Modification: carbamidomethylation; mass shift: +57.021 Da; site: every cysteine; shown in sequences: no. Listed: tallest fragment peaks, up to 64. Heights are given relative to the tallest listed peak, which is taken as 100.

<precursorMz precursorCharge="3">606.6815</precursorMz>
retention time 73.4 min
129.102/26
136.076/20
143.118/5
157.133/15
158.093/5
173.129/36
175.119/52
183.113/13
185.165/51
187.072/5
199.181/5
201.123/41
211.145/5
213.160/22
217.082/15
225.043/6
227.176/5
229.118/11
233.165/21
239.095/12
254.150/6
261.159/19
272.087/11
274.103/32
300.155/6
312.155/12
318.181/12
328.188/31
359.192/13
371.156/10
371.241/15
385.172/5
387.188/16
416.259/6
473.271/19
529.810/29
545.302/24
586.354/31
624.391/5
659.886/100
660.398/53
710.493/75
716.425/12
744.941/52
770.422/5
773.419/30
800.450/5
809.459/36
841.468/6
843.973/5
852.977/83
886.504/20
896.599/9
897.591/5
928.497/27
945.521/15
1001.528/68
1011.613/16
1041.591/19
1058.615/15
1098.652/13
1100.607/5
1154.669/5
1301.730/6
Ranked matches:
* ISEGIFLLSAYPRPVR	secure, 99%
Calculated mass: 1817.0200 Da
Error: +1.5 ppm
Intensity explained: 60%
Bond coverage: 11 of 15
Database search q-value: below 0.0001
What each peak is:
| m/z | ion |
|---|---|
| 659.886 | y11^2 |
| 852.977 | y15^2 |
| 175.119 | y1 |
| 744.941 | y13^2 |
| 201.123 | b2 |
| 809.459 | y14^2 |
| 173.129 | a2 |
| 274.103 | int. SEG |
| 586.354 | y10^2 |
| 529.810 | y9^2 |
| 928.497 | y8-NH3 |
| 233.165 | int. IF-CO |
| 136.076 | imm Y |
| 261.159 | int. IF |
| 473.271 | y8^2 |
| 1041.591 | y9-NH3 |
| 387.188 | b4 |
| 1058.615 | y9 |
| 217.082 | int. SE |
| 371.241 | y3 |
| 945.521 | y8 |
| 183.113 | b2-H2O |
| 359.192 | a4 |
| 716.425 | y12^2 |
| 318.181 | int. GIF |
| 312.155 | b3-H2O |
| 300.155 | int. EGI |
| 841.468 | y7-NH3 |
| 1301.730 | y11-NH3 |
| 624.391 | y5 |
| 1154.669 | y10-NH3 |
| 187.072 | int. EG |
| 843.973 | y15-H2O^2 |
| 227.176 | int. LL |
| 800.450 | y14-H2O^2 |
| 199.181 | int. LL-CO |
| 158.093 | y1-NH3 |

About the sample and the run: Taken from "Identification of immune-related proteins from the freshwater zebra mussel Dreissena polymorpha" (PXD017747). Taxon: Dreissena polymorpha. Cleaved with trypsin. Instrument used: Q Exactive HF.